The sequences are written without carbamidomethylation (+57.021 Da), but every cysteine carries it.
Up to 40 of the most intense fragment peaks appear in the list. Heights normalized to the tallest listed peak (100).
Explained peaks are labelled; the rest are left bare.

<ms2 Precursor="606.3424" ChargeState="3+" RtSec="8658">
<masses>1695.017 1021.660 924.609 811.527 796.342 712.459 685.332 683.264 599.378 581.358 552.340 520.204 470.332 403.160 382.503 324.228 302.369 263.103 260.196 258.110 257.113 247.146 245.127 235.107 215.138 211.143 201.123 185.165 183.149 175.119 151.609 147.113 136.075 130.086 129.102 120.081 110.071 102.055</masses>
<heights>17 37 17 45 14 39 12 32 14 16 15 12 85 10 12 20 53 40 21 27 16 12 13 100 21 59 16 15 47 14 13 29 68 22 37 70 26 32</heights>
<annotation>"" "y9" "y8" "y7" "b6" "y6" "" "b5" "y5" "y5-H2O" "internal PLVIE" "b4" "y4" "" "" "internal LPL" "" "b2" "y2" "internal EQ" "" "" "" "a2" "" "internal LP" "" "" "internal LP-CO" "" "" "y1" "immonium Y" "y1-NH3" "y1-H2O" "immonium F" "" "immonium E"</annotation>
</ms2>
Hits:
1. DFEQYLPLVIEPLIK - very strong, 99%
Mods: none; Calculated monoisotopic mass: 1816.0022 Da; Precursor mass error: +1.7 ppm; Matched intensity: 78%; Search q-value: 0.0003; Measured neutral mass: 1816.005 Da

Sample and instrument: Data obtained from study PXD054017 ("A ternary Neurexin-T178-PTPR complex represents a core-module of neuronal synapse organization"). The study's record names Mus musculus and Rattus norvegicus. Recorded for this sample: material: brain membrane fraction; treatment: none (input membranes); method: Q Exactive HF-X, HCD top25. Protease used: trypsin. The data were collected using HCD fragmentation.